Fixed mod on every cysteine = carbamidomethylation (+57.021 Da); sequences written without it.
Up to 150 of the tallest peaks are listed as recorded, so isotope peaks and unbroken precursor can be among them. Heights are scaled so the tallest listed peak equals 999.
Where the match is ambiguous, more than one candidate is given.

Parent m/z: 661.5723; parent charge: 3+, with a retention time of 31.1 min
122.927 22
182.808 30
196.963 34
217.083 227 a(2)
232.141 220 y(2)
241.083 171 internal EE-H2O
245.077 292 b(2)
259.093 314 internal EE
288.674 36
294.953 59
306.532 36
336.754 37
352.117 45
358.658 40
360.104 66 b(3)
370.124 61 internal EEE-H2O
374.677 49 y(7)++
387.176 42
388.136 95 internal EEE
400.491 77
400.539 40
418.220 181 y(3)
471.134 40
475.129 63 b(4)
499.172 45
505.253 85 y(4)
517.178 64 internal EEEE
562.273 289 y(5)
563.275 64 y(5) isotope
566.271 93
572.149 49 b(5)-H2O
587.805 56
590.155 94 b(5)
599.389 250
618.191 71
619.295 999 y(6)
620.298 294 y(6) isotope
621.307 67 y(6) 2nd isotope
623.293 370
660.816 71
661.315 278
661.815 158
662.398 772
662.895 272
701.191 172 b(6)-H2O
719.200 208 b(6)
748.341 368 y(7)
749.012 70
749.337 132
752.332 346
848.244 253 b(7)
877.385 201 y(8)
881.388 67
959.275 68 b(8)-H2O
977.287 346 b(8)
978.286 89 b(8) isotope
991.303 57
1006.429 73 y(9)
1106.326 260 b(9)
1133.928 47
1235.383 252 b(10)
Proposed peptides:
1. DEDDDEEEEEEGGSWGR: 99%
Calculated mass: 1981.6933 Da | Mass error: +0.9 ppm | Explained intensity: 62% | Species: Homo sapiens | Measured neutral mass: 1981.695 Da

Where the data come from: Sample: Homo sapiens. Digestion was done with trypsin. Frag. method: HCD.